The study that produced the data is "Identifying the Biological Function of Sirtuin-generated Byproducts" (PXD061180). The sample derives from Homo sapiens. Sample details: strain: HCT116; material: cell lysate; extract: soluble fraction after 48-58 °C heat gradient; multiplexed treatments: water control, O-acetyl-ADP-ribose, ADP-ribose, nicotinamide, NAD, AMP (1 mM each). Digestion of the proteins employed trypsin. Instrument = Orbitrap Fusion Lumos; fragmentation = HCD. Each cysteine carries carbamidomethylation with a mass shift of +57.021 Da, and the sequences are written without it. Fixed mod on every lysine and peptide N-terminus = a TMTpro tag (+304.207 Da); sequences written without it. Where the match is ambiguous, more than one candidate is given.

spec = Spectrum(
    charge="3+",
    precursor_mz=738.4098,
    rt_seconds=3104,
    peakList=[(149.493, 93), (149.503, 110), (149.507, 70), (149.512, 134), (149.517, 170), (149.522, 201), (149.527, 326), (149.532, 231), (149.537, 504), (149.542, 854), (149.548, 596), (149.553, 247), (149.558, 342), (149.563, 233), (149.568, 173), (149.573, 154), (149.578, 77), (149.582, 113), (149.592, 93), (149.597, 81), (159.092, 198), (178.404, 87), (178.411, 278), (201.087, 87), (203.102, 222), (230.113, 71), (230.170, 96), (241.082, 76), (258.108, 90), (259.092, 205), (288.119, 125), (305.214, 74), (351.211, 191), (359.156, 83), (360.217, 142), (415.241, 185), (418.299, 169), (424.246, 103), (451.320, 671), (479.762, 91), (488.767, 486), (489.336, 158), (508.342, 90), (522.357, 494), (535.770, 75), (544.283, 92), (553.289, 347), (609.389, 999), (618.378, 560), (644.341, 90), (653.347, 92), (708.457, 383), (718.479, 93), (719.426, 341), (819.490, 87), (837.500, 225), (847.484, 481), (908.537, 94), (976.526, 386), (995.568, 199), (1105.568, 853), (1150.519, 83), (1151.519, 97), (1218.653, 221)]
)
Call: LAETQEEISAEVSAK
Confidence: near certain
Modifications: only the fixed ones | Formula: C83[13C]14H163N19[15N]4O34 | Monoisotopic mass: 2212.2084 Da | Mass error: -0.4 ppm | Explained intensity: 47% | Cleavages seen: 14 of 14 | From protein: Putative RNA-binding protein Luc7-like 1 (LUC7L, Q9NQ29) | Protein positions: 108-122 | Species: Homo sapiens | Precursor neutral mass: 2212.208 Da | Residues whose order the peaks leave open: none
Ions assigned:
y1: 451.320
y2: 522.357
y3: 609.389
y4: 708.457
y5: 837.500
y6: 908.537
y7: 995.568
b1: 418.299
b2: 489.336
b3: 618.378
b4: 719.426
b5: 847.484
b6: 976.526
b7: 1105.568
b8: 1218.653
y5-H2O: 819.490
AE internal: 201.087
TQ internal: 230.113
EE-H2O internal: 241.082
QE internal: 258.108
EE internal: 259.092
SAE internal: 288.119
ETQ internal: 359.156
cleaved tag: 305.214